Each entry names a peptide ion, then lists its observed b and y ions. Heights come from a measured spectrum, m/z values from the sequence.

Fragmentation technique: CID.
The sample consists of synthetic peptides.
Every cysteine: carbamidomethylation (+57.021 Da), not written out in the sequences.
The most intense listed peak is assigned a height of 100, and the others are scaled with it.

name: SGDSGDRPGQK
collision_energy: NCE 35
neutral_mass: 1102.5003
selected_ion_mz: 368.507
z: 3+
| Mass | Rel. Int. | label |
| ---: | ---: | ---: |
| 138.089 | 1 | y2++ |
| 145.061 | 11 | b2 |
| 147.113 | 1 | y1 |
| 215.126 | 1 | y4++ |
| 260.088 | 8 | b3 |
| 275.171 | 1 | y2 |
| 293.177 | 5 | y5++ |
| 332.193 | 1 | y3 |
| 338.138 | 2 | b7++ |
| 347.120 | 4 | b4 |
| 350.690 | 51 | y6++ |
| 379.201 | 13 | y7++ |
| 386.665 | 2 | b8++ |
| 404.141 | 3 | b5 |
| 415.175 | 1 | b9++ |
| 422.717 | 30 | y8++ |
| 429.246 | 2 | y4 |
| 479.205 | 1 | b10++ |
| 480.231 | 100 | y9++ |
| 508.741 | 28 | y10++ |
| 519.168 | 1 | b6 |
| 585.347 | 1 | y5 |
| 675.269 | 1 | b7 |
| 700.374 | 1 | y6 |
| 772.322 | 1 | b8 |

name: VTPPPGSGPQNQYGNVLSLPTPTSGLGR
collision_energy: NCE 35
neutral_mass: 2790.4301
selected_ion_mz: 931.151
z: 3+
| Mass | Rel. Int. | label |
| ---: | ---: | ---: |
| 295.666 | 1 | y6++ |
| 298.176 | 1 | b3 |
| 344.193 | 1 | y7++ |
| 345.224 | 1 | y3 |
| 395.229 | 1 | b4 |
| 402.246 | 1 | y4 |
| 443.243 | 4 | y9++ |
| 489.278 | 1 | y5 |
| 492.282 | 1 | b5 |
| 499.785 | 1 | y10++ |
| 543.301 | 1 | y11++ |
| 549.303 | 1 | b6 |
| 599.843 | 4 | y12++ |
| 636.335 | 4 | b7 |
| 649.377 | 1 | y13++ |
| 687.378 | 10 | y7 |
| 693.357 | 2 | b8 |
| 706.399 | 1 | y14++ |
| 734.910 | 2 | y15++ |
| 788.426 | 9 | y8 |
| 790.409 | 2 | b9 |
| 816.441 | 6 | y16++ |
| 880.471 | 4 | y17++ |
| 885.479 | 100 | y9 |
| 937.492 | 1 | y18++ |
| 998.563 | 8 | y10 |
| 1001.521 | 1 | y19++ |
| 1032.511 | 3 | b11 |
| 1050.048 | 2 | y20++ |
| 1078.558 | 3 | y21++ |
| 1085.595 | 14 | y11 |
| 1122.074 | 6 | y22++ |
| 1150.585 | 2 | y23++ |
| 1160.569 | 5 | b12 |
| 1198.679 | 7 | y12 |
| 1199.111 | 7 | y24++ |
| 1247.638 | 2 | y25++ |
| 1296.164 | 3 | y26++ |
| 1297.747 | 1 | y13 |
| 1323.633 | 4 | b13 |
| 1346.688 | 2 | y27++ |
| 1380.654 | 1 | b14 |
| 1468.812 | 1 | y15 |
| 1494.697 | 2 | b15 |
| 1593.766 | 2 | b16 |
| 1631.875 | 1 | y16 |
| 1706.850 | 1 | b17 |
| 1759.934 | 1 | y17 |
| 1793.882 | 1 | b18 |
| 1906.966 | 2 | b19 |

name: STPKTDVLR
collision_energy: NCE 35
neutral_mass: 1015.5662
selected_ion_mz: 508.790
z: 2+
| Mass | Rel. Int. | label |
| ---: | ---: | ---: |
| 175.119 | 1 | y1 |
| 189.087 | 1 | b2 |
| 207.621 | 1 | b4++ |
| 258.145 | 1 | b5++ |
| 286.140 | 1 | b3 |
| 288.203 | 1 | y2 |
| 365.193 | 1 | b7++ |
| 366.224 | 1 | y6++ |
| 387.271 | 9 | y3 |
| 414.235 | 1 | b4 |
| 414.751 | 100 | y7++ |
| 465.274 | 2 | y8++ |
| 502.298 | 2 | y4 |
| 515.282 | 1 | b5 |
| 603.346 | 16 | y5 |
| 630.309 | 4 | b6 |
| 729.378 | 1 | b7 |
| 731.441 | 1 | y6 |
| 828.494 | 9 | y7 |
| 842.462 | 1 | b8 |

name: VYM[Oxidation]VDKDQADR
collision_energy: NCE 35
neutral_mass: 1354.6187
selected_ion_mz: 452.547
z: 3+
| Mass | Rel. Int. | label |
| ---: | ---: | ---: |
| 145.577 | 1 | y2++ |
| 175.119 | 1 | y1 |
| 181.095 | 1 | y3++ |
| 245.124 | 1 | y4++ |
| 263.139 | 8 | b2 |
| 290.146 | 1 | y2 |
| 302.638 | 1 | y5++ |
| 361.183 | 3 | y3 |
| 366.685 | 2 | y6++ |
| 376.686 | 1 | b6++ |
| 410.174 | 5 | b3 |
| 424.199 | 8 | y7++ |
| 434.199 | 2 | b7++ |
| 473.733 | 20 | y8++ |
| 489.242 | 2 | y4 |
| 498.229 | 2 | b8++ |
| 509.243 | 1 | b4 |
| 533.747 | 1 | b9++ |
| 547.251 | 100 | y9++ |
| 591.261 | 1 | b10++ |
| 624.270 | 1 | b5 |
| 628.782 | 21 | y10++ |
| 732.363 | 1 | y6 |
| 752.365 | 1 | b6 |
| 847.390 | 1 | y7 |
| 867.392 | 1 | b7 |
| 946.459 | 1 | y8 |
| 995.450 | 1 | b8 |
| 1066.487 | 1 | b9 |

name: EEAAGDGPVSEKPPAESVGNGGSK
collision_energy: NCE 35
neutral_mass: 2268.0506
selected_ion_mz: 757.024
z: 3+
| Mass | Rel. Int. | label |
| ---: | ---: | ---: |
| 259.092 | 1 | b2 |
| 260.130 | 1 | y6++ |
| 291.166 | 1 | y3 |
| 309.664 | 1 | y7++ |
| 330.130 | 2 | b3 |
| 348.188 | 1 | y4 |
| 353.180 | 1 | y8++ |
| 401.167 | 2 | b4 |
| 417.701 | 1 | y9++ |
| 458.188 | 1 | b5 |
| 462.231 | 1 | y5 |
| 501.746 | 1 | y11++ |
| 519.252 | 13 | y6 |
| 550.273 | 42 | y12++ |
| 573.215 | 4 | b6 |
| 614.320 | 40 | y13++ |
| 618.321 | 7 | y7 |
| 630.237 | 2 | b7 |
| 634.294 | 2 | b13++ |
| 678.841 | 22 | y14++ |
| 705.353 | 11 | y8 |
| 718.339 | 2 | b15++ |
| 722.357 | 100 | y15++ |
| 727.289 | 1 | b8 |
| 771.892 | 2 | y16++ |
| 782.860 | 1 | b16++ |
| 820.418 | 43 | y17++ |
| 826.358 | 4 | b9 |
| 826.376 | 4 | b17++ |
| 834.395 | 4 | y9 |
| 848.929 | 77 | y18++ |
| 905.432 | 1 | y10 |
| 906.442 | 26 | y19++ |
| 913.390 | 1 | b10 |
| 934.953 | 83 | y20++ |
| 961.442 | 3 | b20++ |
| 970.471 | 26 | y21++ |
| 989.953 | 1 | b21++ |
| 1002.485 | 5 | y11 |
| 1005.990 | 46 | y22++ |
| 1042.432 | 3 | b11 |
| 1061.980 | 1 | b23++ |
| 1070.511 | 1 | y23++ |
| 1099.538 | 8 | y12 |
| 1170.527 | 2 | b12 |
| 1227.633 | 1 | y13 |
| 1267.580 | 1 | b13 |
| 1435.670 | 1 | b15 |
| 1564.713 | 1 | b16 |

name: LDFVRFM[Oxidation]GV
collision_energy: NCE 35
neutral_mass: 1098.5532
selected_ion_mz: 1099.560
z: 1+
| Mass | Rel. Int. | label |
| ---: | ---: | ---: |
| 376.187 | 1 | b3 |
| 469.212 | 1 | y4 |
| 475.255 | 1 | b4 |
| 625.313 | 1 | y5 |
| 631.356 | 8 | b5 |
| 724.381 | 1 | y6 |
| 778.425 | 2 | b6 |
| 871.449 | 100 | y7 |
| 925.460 | 2 | b7 |
| 982.482 | 3 | b8 |
| 986.476 | 1 | y8 |

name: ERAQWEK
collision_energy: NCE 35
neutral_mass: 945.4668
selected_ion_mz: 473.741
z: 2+
| Mass | Rel. Int. | label |
| ---: | ---: | ---: |
| 147.113 | 19 | y1 |
| 243.127 | 3 | b4++ |
| 276.155 | 2 | y2 |
| 286.151 | 2 | b2 |
| 331.169 | 2 | y5++ |
| 336.167 | 1 | b5++ |
| 357.188 | 19 | b3 |
| 400.688 | 5 | b6++ |
| 409.219 | 11 | y6++ |
| 462.235 | 9 | y3 |
| 485.247 | 1 | b4 |
| 590.293 | 22 | y4 |
| 661.330 | 2 | y5 |
| 671.326 | 9 | b5 |
| 800.369 | 100 | b6 |
| 817.432 | 12 | y6 |

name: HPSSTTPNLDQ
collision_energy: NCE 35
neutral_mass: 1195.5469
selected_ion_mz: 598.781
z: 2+
| Mass | Rel. Int. | label |
| ---: | ---: | ---: |
| 235.119 | 7 | b2 |
| 262.103 | 49 | y2 |
| 306.143 | 1 | b6++ |
| 322.151 | 1 | b3 |
| 354.669 | 1 | b7++ |
| 375.187 | 9 | y3 |
| 409.183 | 3 | b4 |
| 411.691 | 3 | b8++ |
| 468.233 | 14 | b9++ |
| 489.230 | 9 | y4 |
| 510.231 | 14 | b5 |
| 525.746 | 95 | b10++ |
| 586.283 | 88 | y5 |
| 611.278 | 83 | b6 |
| 687.331 | 9 | y6 |
| 708.331 | 2 | b7 |
| 788.378 | 2 | y7 |
| 822.374 | 16 | b8 |
| 875.411 | 2 | y8 |
| 935.458 | 88 | b9 |
| 962.443 | 5 | y9 |
| 1050.485 | 100 | b10 |

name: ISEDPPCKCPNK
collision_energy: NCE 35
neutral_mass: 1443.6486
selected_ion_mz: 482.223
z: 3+
| Mass | Rel. Int. | label |
| ---: | ---: | ---: |
| 147.113 | 1 | y1 |
| 201.123 | 8 | b2 |
| 259.623 | 1 | y4++ |
| 261.156 | 1 | y2 |
| 323.671 | 1 | y5++ |
| 330.166 | 1 | b3 |
| 358.208 | 1 | y3 |
| 403.686 | 1 | y6++ |
| 445.193 | 32 | b4 |
| 452.212 | 2 | y7++ |
| 464.216 | 9 | b8++ |
| 500.739 | 100 | y8++ |
| 518.239 | 1 | y4 |
| 542.246 | 1 | b5 |
| 544.231 | 1 | b9++ |
| 558.252 | 6 | y9++ |
| 592.757 | 1 | b10++ |
| 622.774 | 51 | y10++ |
| 639.298 | 1 | b6 |
| 646.334 | 1 | y5 |
| 649.779 | 2 | b11++ |
| 666.290 | 89 | y11++ |
| 799.329 | 1 | b7 |
| 806.365 | 1 | y6 |
| 903.418 | 1 | y7 |
| 927.424 | 1 | b8 |
| 1000.470 | 1 | y8 |
| 1087.455 | 1 | b9 |
| 1244.540 | 1 | y10 |

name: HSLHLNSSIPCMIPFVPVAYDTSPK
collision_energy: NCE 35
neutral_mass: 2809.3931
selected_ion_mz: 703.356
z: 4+
| Mass | Rel. Int. | label |
| ---: | ---: | ---: |
| 225.098 | 1 | b2 |
| 234.794 | 1 | b6+++ |
| 238.124 | 1 | b4++ |
| 244.166 | 1 | y2 |
| 263.805 | 1 | b7+++ |
| 274.140 | 1 | y5++ |
| 292.816 | 1 | b8+++ |
| 331.198 | 2 | y3 |
| 362.861 | 1 | b10+++ |
| 391.190 | 1 | y7++ |
| 395.204 | 1 | b7++ |
| 416.205 | 4 | b11+++ |
| 432.245 | 2 | y4 |
| 438.720 | 1 | b8++ |
| 459.885 | 12 | b12+++ |
| 475.241 | 2 | b4 |
| 489.251 | 31 | y9++ |
| 495.262 | 6 | b9++ |
| 497.580 | 32 | b13+++ |
| 529.931 | 4 | b14+++ |
| 538.785 | 5 | y10++ |
| 547.272 | 3 | y5 |
| 578.953 | 13 | b15+++ |
| 588.325 | 4 | b5 |
| 611.976 | 39 | b16+++ |
| 612.319 | 39 | y11++ |
| 623.803 | 20 | b11++ |
| 644.327 | 8 | b17+++ |
| 660.845 | 79 | y12++ |
| 677.350 | 4 | b18+++ |
| 689.324 | 52 | b12++ |
| 710.336 | 3 | y6 |
| 717.387 | 2 | y13++ |
| 745.866 | 100 | b13++ |
| 755.383 | 3 | b20+++ |
| 781.373 | 6 | y7 |
| 789.400 | 1 | b7 |
| 793.726 | 1 | b21+++ |
| 794.392 | 2 | b14++ |
| 825.080 | 2 | y22+++ |
| 827.408 | 5 | b22+++ |
| 856.419 | 4 | b23+++ |
| 867.926 | 14 | b15++ |
| 876.432 | 1 | b8 |
| 880.441 | 6 | y8 |
| 888.770 | 1 | b24+++ |
| 891.785 | 1 | y24+++ |
| 911.449 | 4 | y16++ |
| 917.461 | 43 | b16++ |
| 977.494 | 38 | y9 |
| 989.516 | 10 | b9 |
| 1011.507 | 1 | y18++ |
| 1015.521 | 2 | b18++ |
| 1051.040 | 1 | b19++ |
| 1055.023 | 1 | y19++ |
| 1076.562 | 1 | y10 |
| 1086.569 | 1 | b10 |
| 1132.571 | 1 | b20++ |
| 1168.587 | 1 | y21++ |
| 1190.085 | 1 | b21++ |
| 1223.631 | 1 | y11 |
| 1240.609 | 1 | b22++ |
| 1320.683 | 24 | y12 |
| 1433.767 | 1 | y13 |
| 1490.724 | 1 | b13 |
| 1564.808 | 1 | y14 |